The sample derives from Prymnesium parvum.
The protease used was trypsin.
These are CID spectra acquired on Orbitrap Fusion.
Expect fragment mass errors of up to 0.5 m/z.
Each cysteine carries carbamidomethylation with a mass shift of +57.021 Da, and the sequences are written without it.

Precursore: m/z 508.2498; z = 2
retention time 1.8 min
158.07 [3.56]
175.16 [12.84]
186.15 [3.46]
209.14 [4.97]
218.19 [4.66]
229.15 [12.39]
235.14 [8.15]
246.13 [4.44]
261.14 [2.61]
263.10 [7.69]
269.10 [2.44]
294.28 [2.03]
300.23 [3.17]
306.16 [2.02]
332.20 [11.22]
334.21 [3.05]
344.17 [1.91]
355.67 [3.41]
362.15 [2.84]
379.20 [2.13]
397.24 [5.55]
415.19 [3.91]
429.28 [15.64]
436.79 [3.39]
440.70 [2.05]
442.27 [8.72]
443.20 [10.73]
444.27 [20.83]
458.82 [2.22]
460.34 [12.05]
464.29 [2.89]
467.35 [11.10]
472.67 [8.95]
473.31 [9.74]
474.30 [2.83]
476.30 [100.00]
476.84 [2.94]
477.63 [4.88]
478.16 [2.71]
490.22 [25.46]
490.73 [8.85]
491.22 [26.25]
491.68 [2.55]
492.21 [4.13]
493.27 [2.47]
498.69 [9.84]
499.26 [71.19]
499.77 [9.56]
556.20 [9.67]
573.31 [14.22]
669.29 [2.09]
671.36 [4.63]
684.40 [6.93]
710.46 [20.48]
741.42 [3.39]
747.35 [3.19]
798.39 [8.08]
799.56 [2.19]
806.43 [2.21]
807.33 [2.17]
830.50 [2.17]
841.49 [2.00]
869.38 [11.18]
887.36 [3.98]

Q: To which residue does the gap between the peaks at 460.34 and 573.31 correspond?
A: The step is 112.97; leucine or isoleucine (L/I) has residue mass 113.08 and matches it.

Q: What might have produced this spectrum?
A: ASM[Oxidation]HLQGGAK
How sure: confident, 99%

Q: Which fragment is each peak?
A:
m/z 218.19: y2
m/z 306.16: b3
m/z 332.20: y4
m/z 355.67: y7++
m/z 415.19: a4
m/z 429.28: y8++
m/z 442.27: y5-H2O
m/z 443.20: b4
m/z 460.34: y5
m/z 472.67: y9++
m/z 499.26: p-H2O++
m/z 556.20: b5
m/z 573.31: y6
m/z 684.40: b6
m/z 710.46: y7
m/z 741.42: b7
m/z 798.39: b8
m/z 799.56: b8 M+1
m/z 841.49: a9
m/z 869.38: b9

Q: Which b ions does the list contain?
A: b3, b4, b5, b6, b7, b8 and b9.

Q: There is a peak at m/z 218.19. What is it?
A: The signal at m/z 218.19 corresponds to y2, namely the last 2 residues (AK), charge 1+.